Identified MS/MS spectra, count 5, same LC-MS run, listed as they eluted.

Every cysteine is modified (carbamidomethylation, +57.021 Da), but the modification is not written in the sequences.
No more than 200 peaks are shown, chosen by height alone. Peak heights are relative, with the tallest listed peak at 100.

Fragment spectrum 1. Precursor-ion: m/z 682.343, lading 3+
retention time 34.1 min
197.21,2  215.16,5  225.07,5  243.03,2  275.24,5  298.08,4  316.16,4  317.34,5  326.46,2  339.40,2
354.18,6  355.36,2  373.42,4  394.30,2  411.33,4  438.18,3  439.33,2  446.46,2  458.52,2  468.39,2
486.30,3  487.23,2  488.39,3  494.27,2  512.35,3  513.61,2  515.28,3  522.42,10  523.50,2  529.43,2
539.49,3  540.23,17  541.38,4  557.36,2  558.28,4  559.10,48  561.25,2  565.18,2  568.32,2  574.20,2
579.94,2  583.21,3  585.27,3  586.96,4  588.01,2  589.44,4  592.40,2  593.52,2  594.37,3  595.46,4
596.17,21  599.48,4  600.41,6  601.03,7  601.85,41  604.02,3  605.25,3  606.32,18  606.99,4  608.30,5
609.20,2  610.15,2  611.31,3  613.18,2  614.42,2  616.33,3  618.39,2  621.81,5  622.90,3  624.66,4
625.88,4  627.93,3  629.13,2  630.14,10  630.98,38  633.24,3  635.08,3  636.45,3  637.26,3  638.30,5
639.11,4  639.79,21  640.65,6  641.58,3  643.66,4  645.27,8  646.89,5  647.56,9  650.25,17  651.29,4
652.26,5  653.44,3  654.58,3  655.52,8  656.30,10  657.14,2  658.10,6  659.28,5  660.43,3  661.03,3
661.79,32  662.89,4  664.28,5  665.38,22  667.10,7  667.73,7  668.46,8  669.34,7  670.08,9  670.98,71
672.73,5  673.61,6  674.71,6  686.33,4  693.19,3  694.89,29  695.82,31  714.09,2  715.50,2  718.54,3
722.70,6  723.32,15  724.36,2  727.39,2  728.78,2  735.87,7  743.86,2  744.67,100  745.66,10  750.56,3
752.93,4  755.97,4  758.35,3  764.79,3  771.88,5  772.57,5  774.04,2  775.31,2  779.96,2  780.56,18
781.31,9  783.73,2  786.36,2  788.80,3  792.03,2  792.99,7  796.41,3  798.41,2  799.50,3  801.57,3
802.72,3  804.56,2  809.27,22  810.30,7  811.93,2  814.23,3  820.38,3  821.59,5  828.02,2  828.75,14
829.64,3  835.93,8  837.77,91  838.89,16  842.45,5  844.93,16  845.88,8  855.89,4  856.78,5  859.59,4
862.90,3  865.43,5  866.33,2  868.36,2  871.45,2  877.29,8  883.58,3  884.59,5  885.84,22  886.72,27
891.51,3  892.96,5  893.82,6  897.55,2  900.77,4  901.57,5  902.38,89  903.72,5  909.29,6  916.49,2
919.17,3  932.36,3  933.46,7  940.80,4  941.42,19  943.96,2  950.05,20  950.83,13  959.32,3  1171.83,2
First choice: ELEGEVESEQKRNAEAVK
Certainty: near certain
Elemental formula: C84H141N25O34
Peak annotations: 522.42 (y9²⁺), 540.23 (b5-H2O), 541.38 (b5-H2O iso1), 558.28 (b5), 559.10 (y15³⁺), 601.85 (y16³⁺), 630.14 (b11²⁺ or y11²⁺), 694.89 (y12²⁺), 744.67 (y13²⁺), 786.36 (b7), 809.27 (y14²⁺), 837.77 (y15²⁺), 902.38 (y16²⁺), 941.42 (b17-NH3²⁺ or b17-H2O²⁺)

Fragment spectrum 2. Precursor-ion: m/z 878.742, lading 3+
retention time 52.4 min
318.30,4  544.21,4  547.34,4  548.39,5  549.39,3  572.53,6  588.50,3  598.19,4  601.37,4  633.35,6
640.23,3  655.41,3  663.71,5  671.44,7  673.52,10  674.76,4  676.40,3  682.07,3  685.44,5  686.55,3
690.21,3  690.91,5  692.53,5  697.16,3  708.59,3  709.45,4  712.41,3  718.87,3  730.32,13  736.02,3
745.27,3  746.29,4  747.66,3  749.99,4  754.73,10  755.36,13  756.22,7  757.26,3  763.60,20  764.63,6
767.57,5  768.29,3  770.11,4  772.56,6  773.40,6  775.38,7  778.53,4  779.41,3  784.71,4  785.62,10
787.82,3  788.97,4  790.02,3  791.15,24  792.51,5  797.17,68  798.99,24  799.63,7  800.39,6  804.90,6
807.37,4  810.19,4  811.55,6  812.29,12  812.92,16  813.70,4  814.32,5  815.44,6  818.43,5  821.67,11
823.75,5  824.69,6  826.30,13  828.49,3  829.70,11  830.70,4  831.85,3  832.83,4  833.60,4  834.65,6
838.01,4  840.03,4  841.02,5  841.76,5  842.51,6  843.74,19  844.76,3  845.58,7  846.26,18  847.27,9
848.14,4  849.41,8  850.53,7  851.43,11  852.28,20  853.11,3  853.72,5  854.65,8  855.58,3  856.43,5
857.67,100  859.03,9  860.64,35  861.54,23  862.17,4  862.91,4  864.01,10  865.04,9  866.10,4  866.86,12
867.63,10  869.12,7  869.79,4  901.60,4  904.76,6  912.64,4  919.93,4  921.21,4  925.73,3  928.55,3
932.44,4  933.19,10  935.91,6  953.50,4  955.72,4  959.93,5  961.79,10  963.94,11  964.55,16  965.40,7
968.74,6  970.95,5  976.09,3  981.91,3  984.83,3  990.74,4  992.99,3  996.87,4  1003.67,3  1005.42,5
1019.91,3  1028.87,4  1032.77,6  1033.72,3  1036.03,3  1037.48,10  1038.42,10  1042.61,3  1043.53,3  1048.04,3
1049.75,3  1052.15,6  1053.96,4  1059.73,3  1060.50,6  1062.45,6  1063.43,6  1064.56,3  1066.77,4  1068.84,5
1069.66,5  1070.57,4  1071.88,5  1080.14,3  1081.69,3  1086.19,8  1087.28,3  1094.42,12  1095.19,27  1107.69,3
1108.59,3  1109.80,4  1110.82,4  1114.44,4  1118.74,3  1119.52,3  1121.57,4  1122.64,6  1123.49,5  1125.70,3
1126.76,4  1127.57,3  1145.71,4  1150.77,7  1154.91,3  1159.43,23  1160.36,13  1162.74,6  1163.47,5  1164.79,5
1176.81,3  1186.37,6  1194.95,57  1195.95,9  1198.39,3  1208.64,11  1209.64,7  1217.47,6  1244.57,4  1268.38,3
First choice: VFAENM(+15.99)CGLSEDATM(+15.99)TKESAVIAK
Certainty: very likely
Elemental formula: C109H180N28O41S3
Peak annotations: 730.32 (y20³⁺), 755.36 (y14²⁺), 797.17 (y22³⁺), 798.99 (y15²⁺), 963.94 (y18²⁺), 1037.48 (y19²⁺), 1159.43 (y21²⁺), 1194.95 (y22²⁺)

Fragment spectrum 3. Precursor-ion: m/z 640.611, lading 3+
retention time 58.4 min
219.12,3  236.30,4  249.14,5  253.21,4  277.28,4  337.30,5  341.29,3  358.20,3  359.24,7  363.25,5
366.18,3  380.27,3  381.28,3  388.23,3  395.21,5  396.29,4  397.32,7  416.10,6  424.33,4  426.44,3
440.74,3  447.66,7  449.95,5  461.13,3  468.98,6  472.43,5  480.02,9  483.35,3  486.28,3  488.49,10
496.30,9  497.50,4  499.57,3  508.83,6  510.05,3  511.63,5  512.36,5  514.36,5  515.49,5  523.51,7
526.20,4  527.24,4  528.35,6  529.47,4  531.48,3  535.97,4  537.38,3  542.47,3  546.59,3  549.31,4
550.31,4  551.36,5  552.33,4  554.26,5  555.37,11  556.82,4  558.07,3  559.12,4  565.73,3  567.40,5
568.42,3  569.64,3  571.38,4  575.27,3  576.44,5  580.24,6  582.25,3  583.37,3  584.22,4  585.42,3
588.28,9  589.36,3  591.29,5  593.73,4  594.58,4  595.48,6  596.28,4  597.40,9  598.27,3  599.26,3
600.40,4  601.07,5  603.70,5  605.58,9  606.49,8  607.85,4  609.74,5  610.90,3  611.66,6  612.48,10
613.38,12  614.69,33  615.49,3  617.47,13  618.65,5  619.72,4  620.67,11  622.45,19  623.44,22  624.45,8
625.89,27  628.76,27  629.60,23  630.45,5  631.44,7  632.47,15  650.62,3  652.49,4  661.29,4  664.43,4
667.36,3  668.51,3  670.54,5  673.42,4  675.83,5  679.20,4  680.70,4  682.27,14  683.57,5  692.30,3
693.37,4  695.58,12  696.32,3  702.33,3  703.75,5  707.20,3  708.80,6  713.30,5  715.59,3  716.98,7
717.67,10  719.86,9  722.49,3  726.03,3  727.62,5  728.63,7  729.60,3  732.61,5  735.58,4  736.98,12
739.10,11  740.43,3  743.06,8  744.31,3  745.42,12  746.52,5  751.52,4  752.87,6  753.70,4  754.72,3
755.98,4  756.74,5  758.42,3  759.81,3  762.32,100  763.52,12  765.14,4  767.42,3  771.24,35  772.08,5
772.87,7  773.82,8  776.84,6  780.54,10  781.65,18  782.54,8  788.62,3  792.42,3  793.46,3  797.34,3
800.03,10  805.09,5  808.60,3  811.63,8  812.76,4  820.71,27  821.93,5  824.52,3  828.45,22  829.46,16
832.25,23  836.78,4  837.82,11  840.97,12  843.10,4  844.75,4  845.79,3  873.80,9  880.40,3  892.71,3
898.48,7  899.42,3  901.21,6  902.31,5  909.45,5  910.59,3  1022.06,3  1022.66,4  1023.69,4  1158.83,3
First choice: VFAENMCGLSEDATM(+15.99)TK
Certainty: very likely
Elemental formula: C78H126N20O30S3
Peak annotations: 395.21 (y3), 496.30 (y4), 555.37 (b10²⁺), 614.69 (y11²⁺), 682.27 (y6), 692.30 (b6), 837.82 (y15²⁺), 909.45 (b8), 910.59 (b8 iso1)

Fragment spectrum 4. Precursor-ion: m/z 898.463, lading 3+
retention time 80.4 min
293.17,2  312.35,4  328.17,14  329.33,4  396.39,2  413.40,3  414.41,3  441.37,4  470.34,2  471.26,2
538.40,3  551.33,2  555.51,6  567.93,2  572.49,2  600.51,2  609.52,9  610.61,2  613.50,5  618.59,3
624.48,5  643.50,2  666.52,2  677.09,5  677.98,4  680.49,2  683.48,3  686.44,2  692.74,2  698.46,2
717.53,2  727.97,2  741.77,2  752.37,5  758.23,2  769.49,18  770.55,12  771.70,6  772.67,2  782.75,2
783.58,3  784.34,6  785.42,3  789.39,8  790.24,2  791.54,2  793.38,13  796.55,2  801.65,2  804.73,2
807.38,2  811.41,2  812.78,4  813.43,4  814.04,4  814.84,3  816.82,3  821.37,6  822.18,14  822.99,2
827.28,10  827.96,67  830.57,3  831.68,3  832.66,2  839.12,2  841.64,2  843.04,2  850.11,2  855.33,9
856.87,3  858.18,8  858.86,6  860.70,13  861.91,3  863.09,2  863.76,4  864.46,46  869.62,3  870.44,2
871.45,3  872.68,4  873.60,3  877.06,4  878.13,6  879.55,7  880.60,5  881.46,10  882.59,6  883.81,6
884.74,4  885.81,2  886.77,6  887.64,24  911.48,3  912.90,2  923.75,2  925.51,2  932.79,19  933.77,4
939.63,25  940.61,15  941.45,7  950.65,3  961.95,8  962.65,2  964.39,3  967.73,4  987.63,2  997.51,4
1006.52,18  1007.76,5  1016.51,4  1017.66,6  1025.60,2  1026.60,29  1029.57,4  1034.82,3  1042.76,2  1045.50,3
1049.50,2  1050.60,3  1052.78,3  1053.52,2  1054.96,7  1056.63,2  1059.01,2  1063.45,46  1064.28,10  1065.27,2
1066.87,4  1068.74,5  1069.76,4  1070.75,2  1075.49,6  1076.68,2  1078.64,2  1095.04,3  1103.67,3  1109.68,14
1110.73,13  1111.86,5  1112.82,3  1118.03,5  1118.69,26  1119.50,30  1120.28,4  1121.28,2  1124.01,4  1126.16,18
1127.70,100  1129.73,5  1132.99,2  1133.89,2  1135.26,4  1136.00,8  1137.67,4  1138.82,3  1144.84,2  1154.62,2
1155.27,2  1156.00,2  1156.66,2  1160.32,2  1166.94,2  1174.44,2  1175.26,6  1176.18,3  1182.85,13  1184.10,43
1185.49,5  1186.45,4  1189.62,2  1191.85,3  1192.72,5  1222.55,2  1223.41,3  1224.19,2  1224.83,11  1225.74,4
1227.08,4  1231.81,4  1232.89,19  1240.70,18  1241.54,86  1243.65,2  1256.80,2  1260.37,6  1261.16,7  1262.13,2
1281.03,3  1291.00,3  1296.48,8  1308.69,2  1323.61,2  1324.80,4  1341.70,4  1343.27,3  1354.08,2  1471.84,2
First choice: NVNIQNFHTSWKDGLGLCALIHR
Certainty: near certain
Elemental formula: C119H185N37O33S
Peak annotations: 312.35 (y2), 328.17 (b3), 441.37 (b4), 538.40 (y4), 609.52 (y5), 610.61 (y5 iso1), 683.48 (b6), 769.49 (y6), 830.57 (b7), 860.70 (y22³⁺), 932.79 (y16²⁺), 939.63 (y8), 940.61 (y8 iso1), 1006.52 (y17²⁺), 1052.78 (y9), 1063.45 (y18²⁺), 1109.68 (y10), 1126.16 (b20-H2O²⁺), 1182.85 (b21-H2O²⁺), 1184.10 (y20²⁺), 1224.83 (y11), 1225.74 (y11 iso1), 1240.70 (y21²⁺), 1341.70 (b11)

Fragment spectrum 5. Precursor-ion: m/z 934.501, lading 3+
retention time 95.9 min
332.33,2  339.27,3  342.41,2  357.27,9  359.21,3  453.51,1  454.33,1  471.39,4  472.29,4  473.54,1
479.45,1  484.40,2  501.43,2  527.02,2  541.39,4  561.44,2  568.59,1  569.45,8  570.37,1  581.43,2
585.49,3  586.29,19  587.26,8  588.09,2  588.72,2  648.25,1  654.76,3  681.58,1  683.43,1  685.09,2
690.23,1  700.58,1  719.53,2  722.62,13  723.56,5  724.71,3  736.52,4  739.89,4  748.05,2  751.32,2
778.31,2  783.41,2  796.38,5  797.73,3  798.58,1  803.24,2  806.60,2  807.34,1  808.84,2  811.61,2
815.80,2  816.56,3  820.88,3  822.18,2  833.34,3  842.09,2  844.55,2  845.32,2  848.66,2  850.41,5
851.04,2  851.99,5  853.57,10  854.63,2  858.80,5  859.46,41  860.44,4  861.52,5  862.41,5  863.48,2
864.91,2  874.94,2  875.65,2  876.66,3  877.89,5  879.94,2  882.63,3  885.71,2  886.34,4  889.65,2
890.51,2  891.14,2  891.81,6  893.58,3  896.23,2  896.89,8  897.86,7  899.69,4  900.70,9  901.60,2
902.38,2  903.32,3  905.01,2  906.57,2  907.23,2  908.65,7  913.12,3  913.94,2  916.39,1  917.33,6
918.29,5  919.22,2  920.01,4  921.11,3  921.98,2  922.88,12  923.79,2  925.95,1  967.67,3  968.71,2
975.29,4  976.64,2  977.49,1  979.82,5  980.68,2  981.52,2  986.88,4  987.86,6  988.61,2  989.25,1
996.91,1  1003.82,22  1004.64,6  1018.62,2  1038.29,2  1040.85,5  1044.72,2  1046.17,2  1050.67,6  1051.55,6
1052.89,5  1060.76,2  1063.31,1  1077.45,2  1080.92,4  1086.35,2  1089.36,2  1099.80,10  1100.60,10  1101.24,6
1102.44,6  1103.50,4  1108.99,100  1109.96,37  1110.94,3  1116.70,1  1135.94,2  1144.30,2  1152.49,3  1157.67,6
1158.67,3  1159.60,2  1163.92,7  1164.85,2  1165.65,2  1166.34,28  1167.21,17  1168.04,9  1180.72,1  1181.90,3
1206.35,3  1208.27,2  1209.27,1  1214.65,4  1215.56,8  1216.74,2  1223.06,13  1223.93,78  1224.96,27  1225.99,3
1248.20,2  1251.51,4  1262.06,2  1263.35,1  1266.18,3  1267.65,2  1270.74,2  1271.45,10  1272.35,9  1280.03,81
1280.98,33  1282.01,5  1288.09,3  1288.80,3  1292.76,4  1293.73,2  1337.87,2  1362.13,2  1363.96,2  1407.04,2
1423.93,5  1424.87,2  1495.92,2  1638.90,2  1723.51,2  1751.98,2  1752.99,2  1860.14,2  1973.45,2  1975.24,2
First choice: LNKDDPIGNINLAMEIAEKHLDIPK
Certainty: near certain
Elemental formula: C123H205N33O39S
Peak annotations: 357.27 (y3), 471.39 (b4), 472.29 (y4), 585.49 (y5), 586.29 (b5), 587.26 (b5 iso1), 722.62 (y6), 723.56 (y6 iso1), 796.38 (b7), 853.57 (b8), 854.63 (b8 iso1), 861.52 (y15²⁺), 876.66 (b16²⁺), 975.29 (y17²⁺), 976.64 (b18²⁺), 1003.82 (y18²⁺), 1050.67 (y9), 1099.80 (y20-H2O²⁺), 1108.99 (y20²⁺ or b20²⁺), 1166.34 (y21²⁺), 1223.06 (b22²⁺), 1223.93 (y22²⁺), 1280.03 (b23²⁺), 1292.76 (y11), 1293.73 (y11 iso1), 1423.93 (y12), 1424.87 (y12 iso1)

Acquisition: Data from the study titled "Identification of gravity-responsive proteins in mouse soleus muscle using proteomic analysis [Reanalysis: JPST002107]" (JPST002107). The sample was obtained from Mus musculus. Soleus muscle proteins, apparently split into soluble and insoluble fractions, tryptic digestion, LC-MS/MS data-dependent acquisition on LTQ Orbitrap Elite; Mascot search against UniProt, 1% FDR; label-free quantification in Progenesis. Conditions of this sample: strain: C57BL/6J; material: soleus muscle; treatment: hypergravity. Protease for the digest: trypsin. Run on LTQ Orbitrap Elite. Fragment masses are of low resolution, good to about 0.5 m/z.